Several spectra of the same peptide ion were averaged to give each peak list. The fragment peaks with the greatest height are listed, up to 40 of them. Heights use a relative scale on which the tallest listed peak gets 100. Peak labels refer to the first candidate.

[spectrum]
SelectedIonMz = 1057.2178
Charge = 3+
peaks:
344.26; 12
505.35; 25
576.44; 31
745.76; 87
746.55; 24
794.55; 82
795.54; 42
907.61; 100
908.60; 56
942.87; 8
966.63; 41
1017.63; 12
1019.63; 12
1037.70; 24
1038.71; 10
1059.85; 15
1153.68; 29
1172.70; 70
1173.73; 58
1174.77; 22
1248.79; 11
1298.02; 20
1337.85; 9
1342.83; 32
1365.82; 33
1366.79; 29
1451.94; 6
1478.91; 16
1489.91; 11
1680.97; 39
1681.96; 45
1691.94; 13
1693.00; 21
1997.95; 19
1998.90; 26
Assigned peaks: y5+ (505.35) | y6+ +A (576.44) | y8+ +FA (794.55) | y9+ +L (907.61) | y11+ +HQ (1172.70) | y13+ +GL (1342.83) | y14+ +F (1489.91) | y14++ (745.76) | y16+ +SD (1691.94) | b9+ (966.63) | b10+ +A (1037.70) | b14+ (1365.82) | b15+ +L (1478.91) | b17+ +SD (1680.97) | b19++ +FG (942.87) | b25++ (1298.02) | y10-H2O+ (1017.63) | b10-H2O+ (1019.63) | b21-NH3++ (1059.85) | a4+ (344.26) | a14+ (1337.85) | y8+ M+1 (795.54) | y9+ M+1 (908.60) | b10+ M+1 (1038.71) | y11+ M+1 (1173.73) | b14+ M+1 (1366.79) | b17+ M+1 (1681.96)
Top candidate: ASNVLLRPDADAAALSDFGLHQLFAASTAAR (prob. 90%)
PTMs: none
Monoisotopic mass: 3168.6316 Da
Explained intensity: 85%
Bond coverage: 12 of 30

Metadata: Sample organism: Zea mays. Method used for fragmentation: HCD. MS2 resolution: low (0.5 m/z tolerance).